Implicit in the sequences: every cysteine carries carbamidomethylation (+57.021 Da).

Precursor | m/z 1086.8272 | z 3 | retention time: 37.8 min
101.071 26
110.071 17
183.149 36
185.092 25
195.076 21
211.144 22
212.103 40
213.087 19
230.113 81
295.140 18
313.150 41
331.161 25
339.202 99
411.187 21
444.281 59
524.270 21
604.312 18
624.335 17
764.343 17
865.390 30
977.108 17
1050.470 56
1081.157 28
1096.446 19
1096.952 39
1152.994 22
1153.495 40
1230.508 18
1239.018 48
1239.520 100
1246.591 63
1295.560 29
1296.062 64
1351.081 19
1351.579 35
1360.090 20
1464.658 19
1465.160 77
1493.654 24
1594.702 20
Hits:
#1 QTTPLQIGDIGCDQHTSCPVGQTCCPSLK	0.99
Theoretical neutral mass: 3257.4574 Da; Precursor mass error: +0.7 ppm; Intensity explained: 89%; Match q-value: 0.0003; Species: Mus musculus; Observed mass: 3257.460 Da
Peak labels: a1 (101.071), imm H (110.071), PL-CO internal (183.149), PS internal (185.092), PL internal (211.144), b2-H2O (212.103), b2-NH3 (213.087), b2 (230.113), b3-H2O (313.150), b3 (331.161), PLQ internal (339.202), b4-NH3 (411.187), y4 (444.281), b5-NH3 (524.270), y5 (604.312), PLQIGD internal (624.335), y6 (764.343), y7 (865.390), y9 (1050.470), precursor-NH3+++ (1081.157), y19++ (1096.446), y19++ isotope (1096.952), y20++ (1152.994), y20++ isotope (1153.495), y22-NH3++ (1230.508), y22++ (1239.018), y22++ isotope (1239.520), y11 (1246.591), y23++ (1295.560), y23++ isotope (1296.062), y24-NH3++ (1351.081), y24-NH3++ isotope (1351.579), y26++ (1464.658), y13 (1493.654), y14 (1594.702)

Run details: Organism(s): Mus musculus. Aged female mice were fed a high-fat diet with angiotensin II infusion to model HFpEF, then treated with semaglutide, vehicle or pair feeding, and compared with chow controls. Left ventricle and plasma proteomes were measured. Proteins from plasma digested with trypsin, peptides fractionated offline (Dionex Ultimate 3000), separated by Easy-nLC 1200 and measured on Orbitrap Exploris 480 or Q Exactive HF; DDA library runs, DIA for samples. Experimental condition: material: blood plasma. Proteins were cut into peptides with trypsin. Peptides were fragmented with HCD.